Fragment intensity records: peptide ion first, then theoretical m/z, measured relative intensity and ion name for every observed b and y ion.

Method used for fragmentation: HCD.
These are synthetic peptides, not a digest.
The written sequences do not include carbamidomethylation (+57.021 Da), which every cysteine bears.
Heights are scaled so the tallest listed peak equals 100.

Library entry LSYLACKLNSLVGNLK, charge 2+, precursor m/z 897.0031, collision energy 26
364.187 , 67 (b3)
431.261 , 100 (y4)
715.413 , 67 (y13(2+))
796.945 , 33 (y14(2+))
823.950 , 33 (b15(2+))
840.461 , 33 (y15(2+))
844.489 , 67 (y8)
949.518 , 33 (b8)
957.573 , 67 (y9)
1085.668 , 67 (y10)
1245.698 , 67 (y11)
1316.735 , 67 (y12)

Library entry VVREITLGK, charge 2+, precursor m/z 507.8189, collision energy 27
147.113 , 45 (y1)
199.144 , 6 (b2)
204.134 , 100 (y2)
317.218 , 26 (y3)
349.713 , 4 (b6(2+))
355.245 , 5 (b3)
408.751 , 2 (y7(2+))
418.266 , 17 (y4)
434.766 , 2 (b8(2+))
458.285 , 7 (y8(2+))
484.288 , 8 (b4)
531.350 , 5 (y5)
597.372 , 20 (b5)
660.393 , 6 (y6)
698.420 , 44 (b6)
811.504 , 91 (b7)
816.494 , 7 (y7)
868.525 , 69 (b8)
915.562 , 1 (y8)

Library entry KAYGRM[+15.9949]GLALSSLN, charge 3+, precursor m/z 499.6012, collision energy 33
133.061 , 100 (y1)
200.139 , 2 (b2)
246.145 , 7 (y2)
447.237 , 5 (b8(2+))
482.755 , 24 (b9(2+))
539.290 , 18 (y10(2+))
576.325 , 4 (b5)
582.813 , 11 (b11(2+))
604.330 , 2 (y6)
626.329 , 16 (b12(2+))
682.871 , 2 (b13(2+))
893.466 , 2 (b8)
964.503 , 3 (b9)
1077.572 , 1 (y10)

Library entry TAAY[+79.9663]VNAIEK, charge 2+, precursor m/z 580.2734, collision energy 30
147.113 , 13 (y1)
173.092 , 65 (b2)
244.129 , 14 (b3)
276.155 , 16 (y2)
389.239 , 12 (y3)
460.277 , 13 (y4)
487.159 , 9 (b4)
494.231 , 65 (y8(2+))
529.750 , 33 (y9(2+))
574.320 , 28 (y5)
586.227 , 3 (b5)
673.388 , 40 (y6)
700.270 , 2 (b6)
771.307 , 5 (b7)
916.418 , 53 (y7)
987.455 , 100 (y8)
1058.492 , 8 (y9)

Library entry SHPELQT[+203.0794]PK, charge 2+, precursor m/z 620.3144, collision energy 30
225.098 , 100 (b2)
226.100 , 6 (b4(2+))
244.166 , 8 (y2)
451.194 , 1 (b4)
564.278 , 3 (b5)
692.336 , 7 (b6)

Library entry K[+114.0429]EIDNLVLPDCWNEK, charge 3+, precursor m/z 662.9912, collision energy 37
147.113 , 25 (y1)
243.140 , 5 (b3(2+))
276.155 , 6 (y2)
372.188 , 15 (b2)
390.198 , 22 (y3)
474.698 , 35 (y7(2+))
485.272 , 22 (b3)
576.278 , 22 (y4)
600.299 , 18 (b4)
714.342 , 70 (b5)
736.308 , 37 (y5)
827.426 , 88 (b6)
851.335 , 38 (y6)
926.494 , 25 (b7)
948.388 , 100 (y7)
1061.472 , 20 (y8)